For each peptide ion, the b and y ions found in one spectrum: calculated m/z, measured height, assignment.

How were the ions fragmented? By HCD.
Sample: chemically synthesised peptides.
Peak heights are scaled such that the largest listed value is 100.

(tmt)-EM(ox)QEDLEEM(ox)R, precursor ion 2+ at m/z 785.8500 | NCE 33
'175.119','60' (y1+)
'322.154','80' (y2+)
'359.213','60' (b1+)
'451.197','40' (y3+)
'693.324','100' (y5+)
'878.376','80' (b5+)
'1120.503','20' (b7+)
'1249.546','40' (b8+)

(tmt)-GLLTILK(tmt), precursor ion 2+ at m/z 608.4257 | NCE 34
'287.192','39' (b1+)
'376.276','85' (y1+)
'400.276','83' (b2+)
'489.360','84' (y2+)
'513.360','81' (b3+)
'602.444','55' (y3+)
'614.407','79' (b4+)
'703.492','100' (y4+)
'727.492','70' (b5+)
'816.576','61' (y5+)
'840.576','50' (b6+)
'929.660','16' (y6+)

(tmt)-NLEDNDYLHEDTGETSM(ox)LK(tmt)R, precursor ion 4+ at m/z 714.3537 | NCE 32
'175.119','14' (y1+)
'344.213','6' (b1+)
'457.297','9' (b2+)
'490.792','20' (y6++)
'550.277','80' (y12+++)
'555.313','14' (y7++)
'583.824','9' (y8++)
'586.340','20' (b3+)
'587.972','20' (y13+++)
'634.348','26' (y9++)
'642.326','20' (y14+++)
'672.325','40' (b9++)
'691.861','57' (y10++)
'701.367','34' (b4+)
'718.683','20' (y16+++)
'736.846','23' (b10++)
'756.382','100' (y11++)
'815.410','9' (b5+)
'824.912','71' (y12++)
'881.454','14' (y13++)
'930.437','77' (b6+)
'980.576','14' (y6+)
'1093.500','37' (b7+)
'1109.619','14' (y7+)
'1206.584','37' (b8+)